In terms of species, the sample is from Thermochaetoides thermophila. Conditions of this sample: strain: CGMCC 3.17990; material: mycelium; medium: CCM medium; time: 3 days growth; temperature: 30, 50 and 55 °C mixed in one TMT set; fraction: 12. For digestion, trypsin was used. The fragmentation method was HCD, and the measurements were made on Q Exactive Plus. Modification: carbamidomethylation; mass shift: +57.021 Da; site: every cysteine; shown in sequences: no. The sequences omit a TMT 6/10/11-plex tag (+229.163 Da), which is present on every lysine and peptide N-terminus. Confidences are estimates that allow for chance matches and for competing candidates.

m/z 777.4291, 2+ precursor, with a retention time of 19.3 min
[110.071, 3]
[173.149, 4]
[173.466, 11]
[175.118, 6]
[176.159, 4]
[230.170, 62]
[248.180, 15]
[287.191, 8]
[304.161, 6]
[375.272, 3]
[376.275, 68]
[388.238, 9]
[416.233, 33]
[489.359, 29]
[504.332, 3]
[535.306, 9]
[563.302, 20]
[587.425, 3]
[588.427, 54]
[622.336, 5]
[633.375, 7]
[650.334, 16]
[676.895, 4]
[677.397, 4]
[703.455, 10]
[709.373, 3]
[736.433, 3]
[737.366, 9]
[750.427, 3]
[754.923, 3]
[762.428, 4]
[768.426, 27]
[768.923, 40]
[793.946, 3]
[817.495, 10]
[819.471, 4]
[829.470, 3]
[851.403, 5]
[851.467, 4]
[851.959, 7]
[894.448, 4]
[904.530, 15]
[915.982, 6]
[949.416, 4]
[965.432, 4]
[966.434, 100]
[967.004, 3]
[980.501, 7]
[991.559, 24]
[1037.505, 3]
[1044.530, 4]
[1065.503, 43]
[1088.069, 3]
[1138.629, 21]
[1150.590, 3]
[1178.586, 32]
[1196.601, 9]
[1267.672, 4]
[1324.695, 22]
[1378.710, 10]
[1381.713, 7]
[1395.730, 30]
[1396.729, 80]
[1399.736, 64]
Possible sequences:
#1 GEFSSNDVIK | firm
Mods: only the fixed ones | Calculated monoisotopic mass: 1552.8503 Da | Error: -4.3 ppm | Bonds covered: 9 of 9 | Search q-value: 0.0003 | Protein: 2,3-bisphosphoglycerate-independent phosphoglycerate mutase (CTHT_0016420, G0S293) | Protein's organism: Chaetomium thermophilum | Measured neutral mass: 1552.844 Da | Order taken from the database: none
Interpreted peaks: cleaved tag (230.170) | b1 (287.191) | y1 (376.275) | a2 (388.238) | b2 (416.233) | y2 (489.359) | a3 (535.306) | b3 (563.302) | y3 (588.427) | a4 (622.336) | b4 (650.334) | y4 (703.455) | a5 (709.373) | b5 (737.366) | prec-H2O^2 (768.426) | prec-NH3^2 (768.923) | y5 (817.495) | b6 (851.403) | y6 (904.530) | b7-NH3 (949.416) | b7 (966.434) | y7 (991.559) | a8 (1037.505) | b8 (1065.503) | y8 (1138.629) | a9 (1150.590) | b9 (1178.586) | y9 (1267.672)